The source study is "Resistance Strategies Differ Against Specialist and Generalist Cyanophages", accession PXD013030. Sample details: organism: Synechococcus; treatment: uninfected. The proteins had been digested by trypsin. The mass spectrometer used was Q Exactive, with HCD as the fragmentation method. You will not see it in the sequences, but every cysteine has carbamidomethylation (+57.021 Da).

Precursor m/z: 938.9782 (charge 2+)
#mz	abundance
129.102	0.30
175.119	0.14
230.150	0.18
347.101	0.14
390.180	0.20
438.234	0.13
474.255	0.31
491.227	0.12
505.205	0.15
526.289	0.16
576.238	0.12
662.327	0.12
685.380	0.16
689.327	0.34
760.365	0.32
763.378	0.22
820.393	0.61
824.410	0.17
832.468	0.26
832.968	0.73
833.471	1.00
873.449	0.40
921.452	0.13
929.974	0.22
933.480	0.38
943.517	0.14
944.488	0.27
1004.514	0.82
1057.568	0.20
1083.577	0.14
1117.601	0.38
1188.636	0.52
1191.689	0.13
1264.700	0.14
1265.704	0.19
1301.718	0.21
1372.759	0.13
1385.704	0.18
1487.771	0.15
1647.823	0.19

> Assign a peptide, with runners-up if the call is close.
TKCDALAIAIGTSHGAYK
Conf.: confident, 99%

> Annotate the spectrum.
129.10	y1-H2O+
230.15	b2+
347.10	internal-CDA
390.18	b3+
438.23	y4+
505.21	b4+
576.24	b5+
662.33	y6+
689.33	b6+
760.37	b7+
763.38	y7+
820.39	y8+
824.41	y16++
873.45	b8+
929.97	p-H2O++
933.48	y9+
944.49	b9+
1004.51	y10+
1057.57	b10+
1117.60	y11+
1188.64	y12+
1301.72	y13+
1372.76	y14+
1487.77	y15+
1647.82	y16+

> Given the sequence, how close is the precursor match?
The m/z calculates to 938.9829, so the error is -5.0 ppm.

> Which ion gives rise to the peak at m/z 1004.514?
m/z 1004.514 is identified as y10+, representing the last 10 residues (AIGTSHGAYK), charge 1+.

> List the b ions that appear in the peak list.
b2, b3, b4, b5, b6, b7, b8, b9 and b10.

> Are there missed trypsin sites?
Count: 1. Location: after K2.